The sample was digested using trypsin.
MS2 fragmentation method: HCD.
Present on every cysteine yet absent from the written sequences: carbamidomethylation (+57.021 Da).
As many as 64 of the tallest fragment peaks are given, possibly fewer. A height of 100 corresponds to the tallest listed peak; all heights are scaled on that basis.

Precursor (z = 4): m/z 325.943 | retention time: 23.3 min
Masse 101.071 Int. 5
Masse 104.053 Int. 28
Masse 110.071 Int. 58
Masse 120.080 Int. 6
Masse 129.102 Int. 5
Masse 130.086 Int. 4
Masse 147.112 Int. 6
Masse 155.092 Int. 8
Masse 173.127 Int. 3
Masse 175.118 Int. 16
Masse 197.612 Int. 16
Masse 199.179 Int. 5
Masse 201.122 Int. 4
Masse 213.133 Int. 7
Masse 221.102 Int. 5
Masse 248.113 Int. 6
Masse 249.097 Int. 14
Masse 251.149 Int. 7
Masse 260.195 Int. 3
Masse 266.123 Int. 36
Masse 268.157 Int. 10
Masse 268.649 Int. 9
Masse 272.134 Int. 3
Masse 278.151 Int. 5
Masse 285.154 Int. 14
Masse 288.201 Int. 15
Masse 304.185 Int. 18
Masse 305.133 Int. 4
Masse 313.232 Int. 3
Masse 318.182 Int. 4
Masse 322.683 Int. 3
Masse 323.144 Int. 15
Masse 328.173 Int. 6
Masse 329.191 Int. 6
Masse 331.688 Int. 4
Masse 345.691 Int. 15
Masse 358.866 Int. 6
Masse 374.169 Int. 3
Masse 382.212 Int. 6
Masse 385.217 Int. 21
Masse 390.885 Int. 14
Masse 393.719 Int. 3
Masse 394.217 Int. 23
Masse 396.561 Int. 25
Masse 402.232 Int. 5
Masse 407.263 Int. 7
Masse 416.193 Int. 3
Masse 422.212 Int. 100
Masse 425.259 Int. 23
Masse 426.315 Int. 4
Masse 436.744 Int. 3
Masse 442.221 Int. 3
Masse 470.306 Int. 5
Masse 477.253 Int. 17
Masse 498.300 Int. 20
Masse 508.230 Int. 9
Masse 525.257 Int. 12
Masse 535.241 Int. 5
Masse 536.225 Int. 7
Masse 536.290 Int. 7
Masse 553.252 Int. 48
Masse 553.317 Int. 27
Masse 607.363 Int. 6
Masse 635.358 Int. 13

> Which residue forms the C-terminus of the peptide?
Arginine [R].

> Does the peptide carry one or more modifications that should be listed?
None.

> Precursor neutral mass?
1299.743 Da, found by subtracting 1.00728 from the m/z and multiplying the difference by 4.

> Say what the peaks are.
imm Q 101.071, imm H 110.071, y1 175.118, a2 199.179, y3²⁺ 213.133, y4-NH3²⁺ 268.649, y2 288.201, y5²⁺ 345.691, y8³⁺ 358.866, int. IRD 385.217, y6-NH3²⁺ 393.719, y9³⁺ 396.561, y6²⁺ 402.232, y3 425.259, a4 470.306, b4 498.300, y4-NH3 536.290, y4 553.317

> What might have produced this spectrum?
LIRDLHQHLR (prob. 99%)

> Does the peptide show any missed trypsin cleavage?
It contains 1, located after R3.

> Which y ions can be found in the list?
y1, y2, y3, y4, y5, y6, y8 and y9.